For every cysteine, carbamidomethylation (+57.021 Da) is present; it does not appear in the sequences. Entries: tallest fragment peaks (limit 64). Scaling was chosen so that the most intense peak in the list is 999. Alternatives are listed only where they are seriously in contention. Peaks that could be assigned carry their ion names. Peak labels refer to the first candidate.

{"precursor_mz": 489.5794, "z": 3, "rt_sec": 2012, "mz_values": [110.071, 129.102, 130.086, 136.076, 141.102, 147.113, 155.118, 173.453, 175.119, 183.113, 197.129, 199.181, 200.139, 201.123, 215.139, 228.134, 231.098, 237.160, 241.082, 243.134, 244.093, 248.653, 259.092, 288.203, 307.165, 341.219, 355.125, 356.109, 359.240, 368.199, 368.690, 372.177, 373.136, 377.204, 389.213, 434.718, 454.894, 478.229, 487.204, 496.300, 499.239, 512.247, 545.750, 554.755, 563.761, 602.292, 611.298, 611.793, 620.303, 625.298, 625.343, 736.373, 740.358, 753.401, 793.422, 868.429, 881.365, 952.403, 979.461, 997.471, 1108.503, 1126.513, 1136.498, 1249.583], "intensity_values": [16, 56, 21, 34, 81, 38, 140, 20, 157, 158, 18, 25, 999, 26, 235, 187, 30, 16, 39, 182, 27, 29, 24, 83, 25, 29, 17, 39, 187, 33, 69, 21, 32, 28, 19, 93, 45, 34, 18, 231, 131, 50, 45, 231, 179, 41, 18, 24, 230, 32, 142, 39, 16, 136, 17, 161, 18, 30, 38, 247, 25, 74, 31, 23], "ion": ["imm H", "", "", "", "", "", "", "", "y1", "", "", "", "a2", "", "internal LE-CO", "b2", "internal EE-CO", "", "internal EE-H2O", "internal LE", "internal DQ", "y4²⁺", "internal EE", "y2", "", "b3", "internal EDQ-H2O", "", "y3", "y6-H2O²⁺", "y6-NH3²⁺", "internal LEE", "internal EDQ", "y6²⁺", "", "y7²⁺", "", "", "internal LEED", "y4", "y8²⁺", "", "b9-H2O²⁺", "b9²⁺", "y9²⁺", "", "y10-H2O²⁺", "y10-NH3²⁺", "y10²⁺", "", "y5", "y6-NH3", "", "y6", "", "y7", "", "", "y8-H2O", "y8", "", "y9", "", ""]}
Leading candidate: NILEEDQEHAIR, 0.99
Molecular formula: C61H99N19O23; Calculated mass: 1465.7161 Da; Error: +0.2 ppm; Matched intensity: 81%; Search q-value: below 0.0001; Order taken from the database: N1-I2

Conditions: The study's record names Sulfurospirillum multivorans and Sulfurospirillum cavolei NBRC 109482. Recorded for this sample: material: cells; extract: crude extract, short SDS gel cleanup. Digestion: trypsin. Run on Orbitrap Fusion, fragmented with HCD.